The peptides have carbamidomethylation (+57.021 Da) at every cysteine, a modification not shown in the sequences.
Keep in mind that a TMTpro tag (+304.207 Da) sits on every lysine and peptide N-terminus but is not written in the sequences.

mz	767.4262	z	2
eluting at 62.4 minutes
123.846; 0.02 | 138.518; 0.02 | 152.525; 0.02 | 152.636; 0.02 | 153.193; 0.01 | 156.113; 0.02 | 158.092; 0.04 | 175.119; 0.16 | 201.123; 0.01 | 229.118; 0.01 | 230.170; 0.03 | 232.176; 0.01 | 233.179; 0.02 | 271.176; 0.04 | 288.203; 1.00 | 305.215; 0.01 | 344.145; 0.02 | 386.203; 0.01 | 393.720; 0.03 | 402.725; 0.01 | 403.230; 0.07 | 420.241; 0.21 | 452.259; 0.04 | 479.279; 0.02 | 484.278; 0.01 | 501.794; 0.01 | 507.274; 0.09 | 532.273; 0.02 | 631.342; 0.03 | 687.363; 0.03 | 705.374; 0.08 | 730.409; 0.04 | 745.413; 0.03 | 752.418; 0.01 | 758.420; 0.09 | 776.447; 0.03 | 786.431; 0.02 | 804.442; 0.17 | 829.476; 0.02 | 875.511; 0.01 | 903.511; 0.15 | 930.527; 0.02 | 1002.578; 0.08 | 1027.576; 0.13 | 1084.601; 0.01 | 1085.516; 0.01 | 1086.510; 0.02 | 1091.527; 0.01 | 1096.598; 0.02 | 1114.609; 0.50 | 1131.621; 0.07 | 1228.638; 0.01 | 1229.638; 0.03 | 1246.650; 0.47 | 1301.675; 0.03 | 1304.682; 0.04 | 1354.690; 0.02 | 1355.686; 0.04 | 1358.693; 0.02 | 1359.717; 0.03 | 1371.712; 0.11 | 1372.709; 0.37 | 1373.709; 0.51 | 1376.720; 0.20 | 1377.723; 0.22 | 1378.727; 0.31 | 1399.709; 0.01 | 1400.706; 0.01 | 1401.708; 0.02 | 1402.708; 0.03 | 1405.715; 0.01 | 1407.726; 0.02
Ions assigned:
| m/z | ion |
|---|---|
| 175.119 | y1 |
| 288.203 | y2 |
| 403.230 | y3 |
| 532.273 | y4 |
| 631.342 | y5 |
| 730.409 | y6 |
| 829.476 | y7 |
| 930.527 | y8 |
| 1027.576 | y9 |
| 1114.609 | y10 |
| 420.241 | b1 |
| 507.274 | b2 |
| 705.374 | b4 |
| 804.442 | b5 |
| 903.511 | b6 |
| 1002.578 | b7 |
| 1131.621 | b8 |
| 1246.650 | b9 |
| 158.092 | y1-17 |
| 271.176 | y2-17 |
| 386.203 | y3-17 |
| 1096.598 | y10-18 |
| 687.363 | b4-18 |
| 786.431 | b5-18 |
| 1228.638 | b9-18 |
| 479.279 | a2 |
| 776.447 | a5 |
| 875.511 | a6 |
| 758.420 | precursor-18^2 |
| 201.123 | internal TV |
| 229.118 | internal VE |
| 344.145 | internal VED |
| 305.215 | tag ion |
First choice: DSPTVVVEDLR, very strong
Mods: only the fixed ones
Molecular formula: C60[13C]7H113N15[15N]2O23
Calculated monoisotopic mass: 1532.8371 Da
Precursor error: +0.5 ppm
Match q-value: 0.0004
Protein: Arf-GAP with coiled-coil, ANK repeat and PH domain-containing protein 2 (Acap2, Q6ZQK5)
Protein's organism: Mus musculus
Residues whose order the peaks leave open: none

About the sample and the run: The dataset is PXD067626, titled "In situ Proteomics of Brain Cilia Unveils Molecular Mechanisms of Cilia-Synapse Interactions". Species of origin: Mus musculus. Conditions of this sample: extract: streptavidin-enriched biotinylated proteins; fraction: fraction 1. Digestion of the proteins employed trypsin. Precursors were fragmented using HCD.